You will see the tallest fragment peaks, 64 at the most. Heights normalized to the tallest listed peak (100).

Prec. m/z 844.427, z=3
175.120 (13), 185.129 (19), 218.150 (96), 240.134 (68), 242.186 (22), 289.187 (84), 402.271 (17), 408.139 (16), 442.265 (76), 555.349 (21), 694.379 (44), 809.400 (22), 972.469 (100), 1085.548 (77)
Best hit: ALKELQDDGGYQKIYDEYLAAK 90%
Mods: none; Matched intensity: 88%; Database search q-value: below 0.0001
Peak labels:
y_2 218.150
y_3 289.187
y_4 402.271
y_6 694.379
y_7 809.400
y_8 972.469
y_9 1085.548
b_2 185.129
b_4 442.265
b_5 555.349
LK internal 242.186
YDE internal 408.139

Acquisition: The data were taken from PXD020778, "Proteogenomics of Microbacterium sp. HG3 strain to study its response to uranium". The sample was taken from Microbacterium sp. Recorded for this sample: strain: HG3. Proteins were proteolysed with trypsin. Data were collected on Q Exactive HF.